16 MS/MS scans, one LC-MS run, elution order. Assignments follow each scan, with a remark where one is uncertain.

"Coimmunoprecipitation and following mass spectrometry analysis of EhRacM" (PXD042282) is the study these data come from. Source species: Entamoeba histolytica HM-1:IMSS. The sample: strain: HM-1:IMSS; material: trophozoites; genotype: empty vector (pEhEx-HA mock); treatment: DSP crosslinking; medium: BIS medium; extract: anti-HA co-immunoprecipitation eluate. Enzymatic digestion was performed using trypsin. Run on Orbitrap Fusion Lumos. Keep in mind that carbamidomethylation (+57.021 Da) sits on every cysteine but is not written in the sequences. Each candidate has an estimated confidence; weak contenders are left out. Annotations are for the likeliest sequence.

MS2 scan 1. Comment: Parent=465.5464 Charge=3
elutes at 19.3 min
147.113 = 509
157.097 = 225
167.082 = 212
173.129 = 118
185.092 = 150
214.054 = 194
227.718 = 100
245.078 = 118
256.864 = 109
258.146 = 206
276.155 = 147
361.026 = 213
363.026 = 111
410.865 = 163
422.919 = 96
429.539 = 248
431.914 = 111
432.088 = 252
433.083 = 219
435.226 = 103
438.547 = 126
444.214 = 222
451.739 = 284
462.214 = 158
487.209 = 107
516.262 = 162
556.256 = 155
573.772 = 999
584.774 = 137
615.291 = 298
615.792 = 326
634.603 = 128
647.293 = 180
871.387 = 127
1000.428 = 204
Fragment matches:
| m/z | ion |
|---|---|
| 147.113 | y1 +K |
| 276.155 | y2 +E |
| 451.739 | y7++ |
| 516.262 | y8++ +E |
| 573.772 | y9++ +D |
| 647.293 | y10++ +M(+15.99) |
| 258.146 | y2-H2O |
| 487.209 | y4-NH3 |
| 615.291 | y10-CH4SO++ |
| 185.092 | b2-CH4SO |
| 444.214 | precursor-CH4SO+++ |
| 615.792 | y10-CH4SO++ isotope |
First choice: TM(+15.99)DELRENNEK
ID confidence: highly likely
Alternatives: none
Explained intensity: 50%
Backbone bonds with an ion: 6 of 10
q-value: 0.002
Observed mass: 1393.617 Da

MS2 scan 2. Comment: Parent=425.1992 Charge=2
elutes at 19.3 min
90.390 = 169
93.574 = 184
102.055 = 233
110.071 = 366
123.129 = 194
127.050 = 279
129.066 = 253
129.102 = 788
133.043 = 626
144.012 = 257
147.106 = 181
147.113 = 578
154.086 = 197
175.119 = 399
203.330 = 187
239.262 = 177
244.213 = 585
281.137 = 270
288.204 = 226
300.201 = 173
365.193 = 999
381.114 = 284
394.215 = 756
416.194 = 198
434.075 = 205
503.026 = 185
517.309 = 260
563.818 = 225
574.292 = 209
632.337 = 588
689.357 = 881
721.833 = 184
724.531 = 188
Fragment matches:
| m/z | ion |
|---|---|
| 175.119 | y1 +R |
| 288.204 | y2 +L |
| 517.309 | y4 +TQ |
| 632.337 | y5 +D |
| 689.357 | y6 +G |
| 133.043 | a1 |
| 416.194 | precursor-H2O++ |
First choice: CGDTQLR
ID confidence: highly likely
Alternatives: none
Explained intensity: 28%
Backbone bonds with an ion: 5 of 6
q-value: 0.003
Observed mass: 848.384 Da

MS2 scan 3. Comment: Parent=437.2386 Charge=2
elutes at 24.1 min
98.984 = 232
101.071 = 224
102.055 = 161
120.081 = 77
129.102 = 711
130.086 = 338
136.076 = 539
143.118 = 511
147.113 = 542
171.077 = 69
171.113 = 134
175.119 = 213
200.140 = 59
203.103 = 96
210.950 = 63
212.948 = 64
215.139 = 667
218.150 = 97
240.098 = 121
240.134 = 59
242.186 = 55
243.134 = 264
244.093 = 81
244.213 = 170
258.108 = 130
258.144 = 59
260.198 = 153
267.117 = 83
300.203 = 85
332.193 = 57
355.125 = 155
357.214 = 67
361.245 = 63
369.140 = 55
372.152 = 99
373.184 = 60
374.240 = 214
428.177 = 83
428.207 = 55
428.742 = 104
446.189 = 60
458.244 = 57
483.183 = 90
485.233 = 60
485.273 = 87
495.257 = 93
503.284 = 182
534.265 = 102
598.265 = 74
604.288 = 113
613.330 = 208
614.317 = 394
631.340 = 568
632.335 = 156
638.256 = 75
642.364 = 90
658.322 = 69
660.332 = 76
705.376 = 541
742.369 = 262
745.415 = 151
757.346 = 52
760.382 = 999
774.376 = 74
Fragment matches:
| m/z | ion |
|---|---|
| 147.113 | y1 +K |
| 260.198 | y2 +L |
| 374.240 | y3 +N |
| 503.284 | y4 +E |
| 631.340 | y5 +Q |
| 760.382 | y6 +E |
| 243.134 | b2 +IE |
| 129.102 | y1-H2O |
| 130.086 | y1-NH3 |
| 242.186 | y2-H2O |
| 357.214 | y3-NH3 |
| 485.273 | y4-H2O |
| 613.330 | y5-H2O |
| 614.317 | y5-NH3 |
| 742.369 | y6-H2O |
| 215.139 | a2 |
| 240.098 | int. EQ-H2O |
| 244.093 | int. EN |
| 258.108 | int. EQ |
| 372.152 | int. QEN |
| 485.233 | int. QENL |
| 101.071 | imm Q |
| 102.055 | imm E |
First choice: IEQENLK
ID confidence: almost certain
Alternatives: none
Explained intensity: 56%
Backbone bonds with an ion: 6 of 6
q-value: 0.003
Observed mass: 872.463 Da

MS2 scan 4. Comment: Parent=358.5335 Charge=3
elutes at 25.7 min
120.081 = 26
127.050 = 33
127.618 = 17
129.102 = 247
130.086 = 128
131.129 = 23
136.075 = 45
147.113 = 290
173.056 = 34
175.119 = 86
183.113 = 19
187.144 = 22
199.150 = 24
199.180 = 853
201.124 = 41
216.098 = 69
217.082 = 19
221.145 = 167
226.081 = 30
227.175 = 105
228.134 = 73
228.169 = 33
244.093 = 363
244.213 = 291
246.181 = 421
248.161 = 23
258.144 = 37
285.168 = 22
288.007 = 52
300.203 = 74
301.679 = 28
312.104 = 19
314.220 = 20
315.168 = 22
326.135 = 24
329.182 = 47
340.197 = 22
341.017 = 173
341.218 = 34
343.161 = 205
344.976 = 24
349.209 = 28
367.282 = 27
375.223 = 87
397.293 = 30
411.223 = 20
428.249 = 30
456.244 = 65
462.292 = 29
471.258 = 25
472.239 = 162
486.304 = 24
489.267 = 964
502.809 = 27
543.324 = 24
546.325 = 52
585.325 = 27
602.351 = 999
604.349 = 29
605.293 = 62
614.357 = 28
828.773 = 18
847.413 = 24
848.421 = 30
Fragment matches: no assignments
First choice: unknown
Observed mass: 1072.579 Da

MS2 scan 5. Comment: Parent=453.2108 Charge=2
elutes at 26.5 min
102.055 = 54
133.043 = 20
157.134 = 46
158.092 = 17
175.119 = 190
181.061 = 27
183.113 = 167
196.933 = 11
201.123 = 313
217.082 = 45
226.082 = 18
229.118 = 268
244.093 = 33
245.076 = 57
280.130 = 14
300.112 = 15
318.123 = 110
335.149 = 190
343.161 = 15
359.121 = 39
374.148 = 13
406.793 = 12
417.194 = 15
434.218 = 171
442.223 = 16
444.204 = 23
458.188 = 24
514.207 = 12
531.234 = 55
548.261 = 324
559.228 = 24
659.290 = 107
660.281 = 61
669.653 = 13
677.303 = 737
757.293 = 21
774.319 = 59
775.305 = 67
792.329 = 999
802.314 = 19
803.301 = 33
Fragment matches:
| m/z | ion |
|---|---|
| 175.119 | y1 +R |
| 335.149 | y2 +C |
| 792.329 | y7 |
| 442.223 | b5 |
| 158.092 | y1-NH3 |
| 318.123 | y2-NH3 |
| 774.319 | y7-H2O |
| 775.305 | y7-NH3 |
| 444.204 | precursor-H2O++ |
| 102.055 | imm E |
| 133.043 | imm C(cam) |
First choice: IGEAAECR
ID confidence: more likely than not
Alternatives: none
Observed mass: 904.407 Da

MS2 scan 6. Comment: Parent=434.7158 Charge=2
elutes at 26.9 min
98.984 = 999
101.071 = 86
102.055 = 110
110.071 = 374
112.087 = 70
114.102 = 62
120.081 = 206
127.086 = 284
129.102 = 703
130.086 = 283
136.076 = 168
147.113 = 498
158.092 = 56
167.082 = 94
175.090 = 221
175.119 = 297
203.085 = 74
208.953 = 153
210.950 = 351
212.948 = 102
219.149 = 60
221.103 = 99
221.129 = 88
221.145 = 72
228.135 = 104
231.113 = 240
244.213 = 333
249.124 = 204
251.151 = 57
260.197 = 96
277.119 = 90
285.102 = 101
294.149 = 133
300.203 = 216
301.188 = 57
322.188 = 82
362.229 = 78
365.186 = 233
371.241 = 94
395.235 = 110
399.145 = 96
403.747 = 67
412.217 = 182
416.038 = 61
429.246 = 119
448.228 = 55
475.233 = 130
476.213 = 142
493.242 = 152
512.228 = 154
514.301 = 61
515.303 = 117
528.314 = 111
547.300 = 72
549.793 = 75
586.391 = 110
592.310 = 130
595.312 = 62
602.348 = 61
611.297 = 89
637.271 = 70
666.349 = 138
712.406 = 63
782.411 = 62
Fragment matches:
| m/z | ion |
|---|---|
| 147.113 | y1 +K |
| 294.149 | y2 +M(+15.99) |
| 365.186 | y3 +A |
| 493.242 | y4 +Q |
| 592.310 | y5 +V |
| 277.119 | b2 +EF |
| 129.102 | y1-H2O |
| 130.086 | y1-NH3 |
| 301.188 | y3-CH4SO |
| 429.246 | y4-CH4SO |
| 475.233 | y4-H2O |
| 476.213 | y4-NH3 |
| 528.314 | y5-CH4SO |
| 102.055 | a1 |
| 249.124 | a2 |
| 101.071 | imm Q |
| 120.081 | imm F |
First choice: EFVQAM(+15.99)K
ID confidence: highly likely
Alternatives: none
Explained intensity: 33%
Backbone bonds with an ion: 5 of 6
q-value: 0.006
Observed mass: 867.417 Da

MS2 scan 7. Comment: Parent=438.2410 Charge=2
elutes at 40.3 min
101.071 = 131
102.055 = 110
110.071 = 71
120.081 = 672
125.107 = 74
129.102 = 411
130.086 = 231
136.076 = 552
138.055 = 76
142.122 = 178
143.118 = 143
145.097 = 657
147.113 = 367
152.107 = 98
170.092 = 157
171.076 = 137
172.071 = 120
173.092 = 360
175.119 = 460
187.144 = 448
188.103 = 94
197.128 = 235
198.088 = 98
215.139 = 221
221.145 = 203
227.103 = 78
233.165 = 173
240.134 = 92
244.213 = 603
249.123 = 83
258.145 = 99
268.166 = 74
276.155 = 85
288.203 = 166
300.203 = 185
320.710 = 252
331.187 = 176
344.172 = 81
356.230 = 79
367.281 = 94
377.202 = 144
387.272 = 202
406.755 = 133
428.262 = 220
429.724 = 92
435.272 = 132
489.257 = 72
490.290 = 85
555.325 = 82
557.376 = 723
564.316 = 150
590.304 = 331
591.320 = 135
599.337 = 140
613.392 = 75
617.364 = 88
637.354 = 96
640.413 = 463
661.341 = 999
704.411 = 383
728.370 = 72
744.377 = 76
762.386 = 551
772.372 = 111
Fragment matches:
| m/z | ion |
|---|---|
| 175.119 | y1 +R |
| 489.257 | y3 +QW |
| 590.304 | y4 +T |
| 661.341 | y5 +A |
| 762.386 | y6 +T |
| 215.139 | b2 +LT |
| 344.172 | y2-NH3 |
| 744.377 | y6-H2O |
| 197.128 | b2-H2O |
| 268.166 | b3-H2O |
| 187.144 | a2 |
| 429.724 | precursor-NH3++ |
| 101.071 | imm Q |
First choice: LTATQWR
ID confidence: highly likely
Alternatives: none
Explained intensity: 27%
Backbone bonds with an ion: 5 of 6
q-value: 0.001
Observed mass: 874.467 Da

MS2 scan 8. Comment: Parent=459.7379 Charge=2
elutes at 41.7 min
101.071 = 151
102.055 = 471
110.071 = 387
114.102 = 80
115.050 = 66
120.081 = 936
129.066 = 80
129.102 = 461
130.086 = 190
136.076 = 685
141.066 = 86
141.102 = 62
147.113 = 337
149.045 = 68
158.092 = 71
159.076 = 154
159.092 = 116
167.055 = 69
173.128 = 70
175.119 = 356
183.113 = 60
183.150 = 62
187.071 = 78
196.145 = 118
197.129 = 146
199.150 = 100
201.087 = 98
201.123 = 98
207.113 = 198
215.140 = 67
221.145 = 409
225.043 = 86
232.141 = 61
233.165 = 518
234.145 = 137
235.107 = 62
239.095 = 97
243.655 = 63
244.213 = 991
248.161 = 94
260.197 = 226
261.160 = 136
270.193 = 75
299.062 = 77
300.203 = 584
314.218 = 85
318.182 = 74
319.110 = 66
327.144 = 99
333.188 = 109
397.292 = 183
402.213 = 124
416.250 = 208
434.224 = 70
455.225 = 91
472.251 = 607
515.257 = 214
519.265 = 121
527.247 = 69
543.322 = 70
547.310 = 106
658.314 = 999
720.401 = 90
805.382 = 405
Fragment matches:
| m/z | ion |
|---|---|
| 175.119 | y1 +R |
| 472.251 | y4 +PAE |
| 658.314 | y6 +GE |
| 805.382 | y7 +F |
| 261.160 | b2 +LF |
| 318.182 | b3 +G |
| 158.092 | y1-NH3 |
| 455.225 | y4-NH3 |
| 233.165 | a2 |
| 102.055 | imm E |
| 120.081 | imm F |
First choice: LFGEPAER
ID confidence: more likely than not
Alternatives: none
Observed mass: 917.461 Da

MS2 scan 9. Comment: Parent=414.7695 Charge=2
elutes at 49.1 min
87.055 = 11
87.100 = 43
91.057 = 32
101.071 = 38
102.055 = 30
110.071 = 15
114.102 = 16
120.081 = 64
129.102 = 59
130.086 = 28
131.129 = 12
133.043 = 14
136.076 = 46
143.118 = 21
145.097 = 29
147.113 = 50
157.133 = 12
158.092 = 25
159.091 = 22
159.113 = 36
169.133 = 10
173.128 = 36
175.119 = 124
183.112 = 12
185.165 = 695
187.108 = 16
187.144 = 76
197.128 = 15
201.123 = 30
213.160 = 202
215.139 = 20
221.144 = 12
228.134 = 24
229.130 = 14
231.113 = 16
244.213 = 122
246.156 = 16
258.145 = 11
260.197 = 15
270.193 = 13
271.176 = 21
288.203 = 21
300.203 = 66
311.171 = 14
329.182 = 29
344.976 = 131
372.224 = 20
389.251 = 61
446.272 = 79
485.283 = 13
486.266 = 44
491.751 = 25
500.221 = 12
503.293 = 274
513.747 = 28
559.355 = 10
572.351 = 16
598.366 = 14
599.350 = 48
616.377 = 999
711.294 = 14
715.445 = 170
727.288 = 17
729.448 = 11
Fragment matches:
| m/z | ion |
|---|---|
| 175.119 | y1 +R |
| 288.203 | y2 +L |
| 389.251 | y3 +T |
| 503.293 | y4 +N |
| 616.377 | y5 +I |
| 715.445 | y6 +V |
| 213.160 | b2 +LV |
| 158.092 | y1-NH3 |
| 270.193 | y2-H2O |
| 271.176 | y2-NH3 |
| 372.224 | y3-NH3 |
| 485.283 | y4-H2O |
| 486.266 | y4-NH3 |
| 598.366 | y5-H2O |
| 599.350 | y5-NH3 |
| 185.165 | a2 |
| 187.144 | int. TL-CO |
| 197.128 | int. TL-H2O |
| 215.139 | int. TL |
| 228.134 | int. IN |
| 311.171 | int. INT-H2O |
| 329.182 | int. INT |
| 87.055 | imm N |
First choice: LVINTLR
ID confidence: almost certain
Alternatives: none
Explained intensity: 70%
Backbone bonds with an ion: 6 of 6
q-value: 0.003
Observed mass: 827.524 Da

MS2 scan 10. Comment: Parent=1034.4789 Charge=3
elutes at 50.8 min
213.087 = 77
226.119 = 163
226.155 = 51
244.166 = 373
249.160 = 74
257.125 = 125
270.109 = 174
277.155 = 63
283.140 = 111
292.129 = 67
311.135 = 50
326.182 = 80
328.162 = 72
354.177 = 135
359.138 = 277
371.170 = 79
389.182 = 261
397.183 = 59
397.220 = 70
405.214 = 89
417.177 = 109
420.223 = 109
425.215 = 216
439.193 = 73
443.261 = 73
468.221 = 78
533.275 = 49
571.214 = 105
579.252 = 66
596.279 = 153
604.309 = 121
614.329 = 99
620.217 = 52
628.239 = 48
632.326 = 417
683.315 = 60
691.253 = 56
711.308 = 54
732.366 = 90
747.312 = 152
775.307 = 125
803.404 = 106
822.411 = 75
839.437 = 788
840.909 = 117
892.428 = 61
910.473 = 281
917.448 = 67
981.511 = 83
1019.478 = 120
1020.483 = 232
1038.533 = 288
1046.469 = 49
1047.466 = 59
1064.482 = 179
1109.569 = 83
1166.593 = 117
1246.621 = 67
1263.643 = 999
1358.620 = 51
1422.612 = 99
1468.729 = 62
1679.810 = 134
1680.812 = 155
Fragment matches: no assignments
First choice: unassigned
Observed mass: 3100.415 Da

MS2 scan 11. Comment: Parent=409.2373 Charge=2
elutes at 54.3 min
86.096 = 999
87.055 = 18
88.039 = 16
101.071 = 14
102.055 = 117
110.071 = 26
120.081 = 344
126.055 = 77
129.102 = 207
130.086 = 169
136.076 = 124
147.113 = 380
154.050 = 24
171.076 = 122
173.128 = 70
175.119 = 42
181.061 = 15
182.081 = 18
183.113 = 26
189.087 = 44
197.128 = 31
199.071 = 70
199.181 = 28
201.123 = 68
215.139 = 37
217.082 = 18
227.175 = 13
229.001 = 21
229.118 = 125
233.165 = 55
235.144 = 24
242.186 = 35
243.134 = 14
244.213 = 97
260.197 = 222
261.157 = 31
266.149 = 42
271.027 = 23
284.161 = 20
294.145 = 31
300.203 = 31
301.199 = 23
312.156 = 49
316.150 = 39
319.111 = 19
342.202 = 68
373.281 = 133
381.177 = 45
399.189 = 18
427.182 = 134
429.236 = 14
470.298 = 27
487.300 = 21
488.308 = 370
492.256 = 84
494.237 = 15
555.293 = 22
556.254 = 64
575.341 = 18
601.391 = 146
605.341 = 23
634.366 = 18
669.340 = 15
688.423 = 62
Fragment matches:
| m/z | ion |
|---|---|
| 147.113 | y1 +K |
| 260.197 | y2 +I |
| 373.281 | y3 +I |
| 488.308 | y4 +D |
| 601.391 | y5 +L |
| 301.199 | y5++ |
| 688.423 | y6 +S |
| 217.082 | b2 +ES |
| 129.102 | y1-H2O |
| 130.086 | y1-NH3 |
| 242.186 | y2-H2O |
| 470.298 | y4-H2O |
| 199.071 | b2-H2O |
| 312.156 | b3-H2O |
| 427.182 | b4-H2O |
| 102.055 | a1 |
| 189.087 | a2 |
| 173.128 | int. SL-CO |
| 183.113 | int. SL-H2O |
| 199.181 | int. II-CO |
| 201.123 | int. SL |
| 227.175 | int. II |
| 229.118 | int. LD |
| 316.150 | int. SLD |
| 342.202 | int. LDI |
| 429.236 | int. SLDI |
| 86.096 | imm L/I |
| 88.039 | imm D |
First choice: ESLDIIK
ID confidence: about even
Alternatives: ESLDLLK, about even
Leucine and isoleucine cannot be told apart here.
Observed mass: 816.460 Da

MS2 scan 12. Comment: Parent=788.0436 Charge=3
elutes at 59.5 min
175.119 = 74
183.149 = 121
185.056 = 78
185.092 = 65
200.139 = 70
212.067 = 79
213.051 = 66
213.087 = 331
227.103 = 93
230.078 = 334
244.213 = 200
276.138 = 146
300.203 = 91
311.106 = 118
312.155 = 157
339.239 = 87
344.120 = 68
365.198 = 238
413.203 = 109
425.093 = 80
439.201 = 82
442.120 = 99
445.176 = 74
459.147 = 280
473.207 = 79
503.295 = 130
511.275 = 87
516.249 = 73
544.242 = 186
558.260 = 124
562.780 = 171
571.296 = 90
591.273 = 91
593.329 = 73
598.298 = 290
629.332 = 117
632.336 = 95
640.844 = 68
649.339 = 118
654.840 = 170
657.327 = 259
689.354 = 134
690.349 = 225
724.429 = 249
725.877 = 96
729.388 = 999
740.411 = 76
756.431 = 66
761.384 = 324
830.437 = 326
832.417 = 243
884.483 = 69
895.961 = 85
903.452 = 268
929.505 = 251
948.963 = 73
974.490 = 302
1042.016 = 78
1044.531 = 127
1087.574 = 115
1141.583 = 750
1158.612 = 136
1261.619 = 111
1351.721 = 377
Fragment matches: no assignments
First choice: none found
Observed mass: 2361.109 Da
Seems to contain ions of: DNNDIYM(+15.99)KPIPDVTPEIQSR (3+, m/z 787.72): y1 175.119, b2 230.078, b3 344.120, b4 459.147, y4 503.295, y5 632.336, y6 729.388, y7 830.437, y8 929.505, y9 1044.531, y10 1141.583, y12 1351.721

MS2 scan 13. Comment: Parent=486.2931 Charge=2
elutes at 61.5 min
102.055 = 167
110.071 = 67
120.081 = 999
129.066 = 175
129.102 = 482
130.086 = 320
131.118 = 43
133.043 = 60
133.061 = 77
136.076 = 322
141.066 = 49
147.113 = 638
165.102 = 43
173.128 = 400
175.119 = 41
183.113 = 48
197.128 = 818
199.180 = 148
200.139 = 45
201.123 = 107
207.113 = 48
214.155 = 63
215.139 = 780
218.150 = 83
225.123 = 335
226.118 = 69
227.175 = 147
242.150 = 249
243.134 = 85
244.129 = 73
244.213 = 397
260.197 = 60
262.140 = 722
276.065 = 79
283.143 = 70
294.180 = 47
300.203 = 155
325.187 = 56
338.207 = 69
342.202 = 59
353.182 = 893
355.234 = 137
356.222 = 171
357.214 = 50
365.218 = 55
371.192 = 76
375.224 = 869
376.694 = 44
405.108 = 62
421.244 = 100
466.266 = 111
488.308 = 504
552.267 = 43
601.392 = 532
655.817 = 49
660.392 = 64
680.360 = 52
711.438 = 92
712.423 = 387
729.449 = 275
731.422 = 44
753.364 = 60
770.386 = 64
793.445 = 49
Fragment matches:
| m/z | ion |
|---|---|
| 147.113 | y1 +K |
| 262.140 | y2 +D |
| 375.224 | y3 +L |
| 488.308 | y4 +I |
| 601.392 | y5 +L |
| 729.449 | y6 +Q |
| 243.134 | b2 +EL |
| 371.192 | b3 +Q |
| 129.102 | y1-H2O |
| 130.086 | y1-NH3 |
| 244.129 | y2-H2O |
| 357.214 | y3-H2O |
| 711.438 | y6-H2O |
| 712.423 | y6-NH3 |
| 356.222 | y6-H2O++ |
| 225.123 | b2-H2O |
| 353.182 | b3-H2O |
| 466.266 | b4-H2O |
| 102.055 | a1 |
| 215.139 | a2 |
| 199.180 | int. LI-CO |
| 214.155 | int. LQ-CO |
| 227.175 | int. LI |
| 242.150 | int. LQ |
| 342.202 | int. ILD |
| 355.234 | int. LQL |
First choice: ELQLILDK
ID confidence: almost certain
Alternatives: none
Explained intensity: 62%
Backbone bonds with an ion: 6 of 7
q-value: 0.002
Observed mass: 970.572 Da

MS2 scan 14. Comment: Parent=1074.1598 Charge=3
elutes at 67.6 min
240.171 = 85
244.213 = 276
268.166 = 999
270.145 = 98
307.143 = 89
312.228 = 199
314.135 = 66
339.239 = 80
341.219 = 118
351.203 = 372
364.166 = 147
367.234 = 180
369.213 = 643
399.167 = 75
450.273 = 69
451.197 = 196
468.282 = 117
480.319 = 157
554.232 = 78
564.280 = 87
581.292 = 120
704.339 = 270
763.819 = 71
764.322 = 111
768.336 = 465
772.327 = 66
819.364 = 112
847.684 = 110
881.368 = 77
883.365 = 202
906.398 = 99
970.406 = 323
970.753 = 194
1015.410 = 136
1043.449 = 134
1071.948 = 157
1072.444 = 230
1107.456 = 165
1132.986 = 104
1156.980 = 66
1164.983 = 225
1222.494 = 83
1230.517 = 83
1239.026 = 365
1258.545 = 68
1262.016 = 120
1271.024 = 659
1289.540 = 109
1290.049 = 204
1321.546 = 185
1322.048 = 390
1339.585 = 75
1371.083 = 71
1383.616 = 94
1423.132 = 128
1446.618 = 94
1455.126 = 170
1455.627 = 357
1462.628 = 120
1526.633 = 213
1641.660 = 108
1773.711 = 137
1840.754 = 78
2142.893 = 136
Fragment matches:
| m/z | ion |
|---|---|
| 307.143 | y2 +CK |
| 364.166 | y3 +G |
| 451.197 | y4 +S |
| 564.280 | y5 +L |
| 768.336 | y7 +GM(+15.99) |
| 1321.546 | y12 |
| 312.228 | b3 +VIV |
| 480.319 | b5 +PA |
| 704.339 | y7-CH4SO |
| 1262.016 | y24-NH3++ |
First choice: VIVPAVTPDWGSSAAQDGFSQHSNGM(+15.99)LSGCK selected as M+1
ID confidence: highly likely
Alternatives: none
Explained intensity: 16%
Backbone bonds with an ion: 8 of 30
Observed mass: 3219.458 Da (M+1 peak)

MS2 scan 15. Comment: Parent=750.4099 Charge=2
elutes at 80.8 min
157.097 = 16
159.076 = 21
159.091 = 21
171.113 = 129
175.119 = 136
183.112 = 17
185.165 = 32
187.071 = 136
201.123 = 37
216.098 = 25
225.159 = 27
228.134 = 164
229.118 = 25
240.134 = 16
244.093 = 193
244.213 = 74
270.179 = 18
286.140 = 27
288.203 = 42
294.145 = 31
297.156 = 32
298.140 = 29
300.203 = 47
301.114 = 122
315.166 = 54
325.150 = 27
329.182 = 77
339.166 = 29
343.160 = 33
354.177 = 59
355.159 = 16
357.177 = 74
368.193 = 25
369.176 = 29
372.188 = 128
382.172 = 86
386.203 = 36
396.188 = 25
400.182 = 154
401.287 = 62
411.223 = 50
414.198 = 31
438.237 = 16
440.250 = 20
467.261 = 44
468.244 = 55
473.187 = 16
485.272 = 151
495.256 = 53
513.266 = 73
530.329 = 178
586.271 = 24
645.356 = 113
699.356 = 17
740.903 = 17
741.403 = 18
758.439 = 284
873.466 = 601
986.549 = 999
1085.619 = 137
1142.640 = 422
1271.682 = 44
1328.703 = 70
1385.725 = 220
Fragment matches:
| m/z | ion |
|---|---|
| 175.119 | y1 +R |
| 288.203 | y2 +I |
| 401.287 | y3 +L |
| 530.329 | y4 +E |
| 645.356 | y5 +D |
| 758.439 | y6 +L |
| 873.466 | y7 +D |
| 986.549 | y8 +I |
| 1085.619 | y9 +V |
| 1142.640 | y10 +G |
| 1271.682 | y11 +E |
| 1328.703 | y12 +G |
| 1385.725 | y13 +G |
| 171.113 | b2 +IG |
| 228.134 | b3 +G |
| 357.177 | b4 +E |
| 414.198 | b5 +G |
| 513.266 | b6 +V |
| 339.166 | b4-H2O |
| 396.188 | b5-H2O |
| 495.256 | b6-H2O |
| 329.182 | a4 |
| 386.203 | a5 |
| 485.272 | a6 |
| 740.903 | precursor-H2O++ |
| 157.097 | int. GV |
| 159.076 | int. GE-CO |
| 187.071 | int. GE |
| 201.123 | int. ID-CO |
| 229.118 | int. ID |
| 244.093 | int. GGE |
| 270.179 | int. GVI |
| 286.140 | int. EGV |
| 301.114 | int. GGEG |
| 343.160 | int. GEGV |
| 473.187 | int. DLDE |
| 741.403 | precursor-H2O++ isotope |
First choice: IGGEGVIDLDELIR selected as M+1
ID confidence: highly likely
Alternatives: none
Explained intensity: 81%
Backbone bonds with an ion: 13 of 13
Observed mass: 1498.805 Da (M+1 peak)

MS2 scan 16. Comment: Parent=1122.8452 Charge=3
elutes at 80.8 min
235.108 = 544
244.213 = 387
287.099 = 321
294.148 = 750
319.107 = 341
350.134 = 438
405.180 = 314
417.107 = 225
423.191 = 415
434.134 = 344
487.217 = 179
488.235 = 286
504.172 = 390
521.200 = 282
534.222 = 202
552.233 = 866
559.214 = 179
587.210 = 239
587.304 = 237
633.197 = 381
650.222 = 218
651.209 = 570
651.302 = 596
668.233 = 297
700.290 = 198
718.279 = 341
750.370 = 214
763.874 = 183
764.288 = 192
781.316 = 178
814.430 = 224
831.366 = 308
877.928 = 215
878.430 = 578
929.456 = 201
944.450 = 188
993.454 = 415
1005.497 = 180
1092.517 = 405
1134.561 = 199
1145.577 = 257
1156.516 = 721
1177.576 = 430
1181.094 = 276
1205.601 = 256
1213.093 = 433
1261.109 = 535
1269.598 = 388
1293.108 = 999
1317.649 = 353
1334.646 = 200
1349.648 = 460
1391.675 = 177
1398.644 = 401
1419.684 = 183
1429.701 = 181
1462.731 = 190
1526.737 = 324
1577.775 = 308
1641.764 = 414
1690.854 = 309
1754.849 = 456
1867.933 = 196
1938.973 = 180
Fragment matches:
| m/z | ion |
|---|---|
| 294.148 | y2 +M(+15.99)K |
| 1092.517 | b18++ |
| 405.180 | y3-NH3 |
| 534.222 | y4-NH3 |
First choice: NVQIKEDEERSHIACFINMCNNIEQM(+15.99)K
ID confidence: about even
Alternatives: YEFVNKFMMQCFENLNTNCCNFTKVK, less likely
The fragments do not clearly separate these candidates.
Observed mass: 3365.514 Da
Probable second peptide in the scan: SFDNGM(+15.99)ICASEQAAIIDKEIYDQVVEEM(+15.99)K (3+, m/z 1122.51): b2 235.108, b3 350.134, y3 423.191, b5 521.200, y4 552.233, y5 651.302, b6 668.233, y6 750.370, b7 781.316, y7 878.430, y8 993.454, y9 1156.516, y10 1269.598, y11 1398.644, y12 1526.737, y13 1641.764, y14 1754.849, y15 1867.933, y16 1938.973